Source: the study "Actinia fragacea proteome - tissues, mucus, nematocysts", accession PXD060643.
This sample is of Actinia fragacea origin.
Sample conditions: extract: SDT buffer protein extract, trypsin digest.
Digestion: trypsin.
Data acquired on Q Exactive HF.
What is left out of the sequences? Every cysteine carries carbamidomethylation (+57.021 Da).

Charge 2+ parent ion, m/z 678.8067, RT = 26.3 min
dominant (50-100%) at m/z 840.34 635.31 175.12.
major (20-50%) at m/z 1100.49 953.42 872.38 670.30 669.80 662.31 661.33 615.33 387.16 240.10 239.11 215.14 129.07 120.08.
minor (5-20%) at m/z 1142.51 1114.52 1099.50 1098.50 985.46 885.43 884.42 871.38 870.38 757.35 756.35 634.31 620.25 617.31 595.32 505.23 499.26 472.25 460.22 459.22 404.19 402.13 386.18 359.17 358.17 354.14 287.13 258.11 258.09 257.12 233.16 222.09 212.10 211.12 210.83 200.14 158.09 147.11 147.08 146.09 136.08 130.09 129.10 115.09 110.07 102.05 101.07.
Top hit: QQFIYGGCGGNR
Conf.: good, 90%
Mods: only the fixed ones; Precursor mass error: -3.8 ppm; Explained intensity: 46%; Bond coverage: 5 of 11; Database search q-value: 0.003; Neutral mass: 1355.599 Da; Stretches of unproven order: Y5-G6, G7-N11
Fragment annotation: 101.07 [a1] | 120.08 [immonium F] | 136.08 [immonium Y] | 158.09 [y1-NH3] | 175.12 [y1] | 239.11 [b2-H2O] | 240.10 [b2-NH3] | 257.12 [b2] | 386.18 [b3-H2O] | 387.16 [b3-NH3] | 404.19 [b3] | 499.26 [b4-H2O] | 620.25 [y6] | 669.80 [precursor-H2O++] | 670.30 [precursor-H2O++ isotope] | 840.34 [y8] | 953.42 [y9] | 1100.49 [y10]